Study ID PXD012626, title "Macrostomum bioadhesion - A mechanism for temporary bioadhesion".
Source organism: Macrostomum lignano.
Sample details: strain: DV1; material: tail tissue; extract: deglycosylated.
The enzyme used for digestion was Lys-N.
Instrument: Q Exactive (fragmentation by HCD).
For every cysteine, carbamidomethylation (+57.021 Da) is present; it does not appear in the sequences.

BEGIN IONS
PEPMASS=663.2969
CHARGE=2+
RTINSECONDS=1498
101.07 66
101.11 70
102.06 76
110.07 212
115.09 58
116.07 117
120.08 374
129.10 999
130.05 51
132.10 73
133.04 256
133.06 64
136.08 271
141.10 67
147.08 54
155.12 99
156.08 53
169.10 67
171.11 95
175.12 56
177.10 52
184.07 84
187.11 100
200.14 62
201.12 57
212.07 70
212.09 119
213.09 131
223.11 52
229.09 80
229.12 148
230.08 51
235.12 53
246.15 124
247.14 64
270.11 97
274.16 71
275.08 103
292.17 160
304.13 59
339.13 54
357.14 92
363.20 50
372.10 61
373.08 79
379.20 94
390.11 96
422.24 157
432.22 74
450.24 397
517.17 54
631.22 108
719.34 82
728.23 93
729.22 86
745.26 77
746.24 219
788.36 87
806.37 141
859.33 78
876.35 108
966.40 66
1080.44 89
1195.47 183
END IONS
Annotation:
* 132.10 = y1
* 246.15 = y2
* 876.35 = y8
* 292.17 = b2
* 379.20 = b3
* 450.24 = b4
* 719.34 = b7
* 806.37 = b8
* 966.40 = b9
* 1080.44 = b10
* 229.12 = y2-NH3
* 859.33 = y8-NH3
* 274.16 = b2-H2O
* 432.22 = b4-H2O
* 788.36 = b8-H2O
* 101.11 = a1
* 422.24 = a4
* 270.11 = int. PDG
* 357.14 = int. PDGS
* 517.17 = int. PDGSC
* 631.22 = int. PDGSCN
* 133.04 = immonium C(cam)
* 136.08 = immonium Y
Plausible peptides: {"KYSAPDGSCNNL": "firm, 99%"}
Monoisotopic mass: 1324.5718 Da
Backbone bonds with an ion: 8 of 11
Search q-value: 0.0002
Precursor neutral mass: 1324.579 Da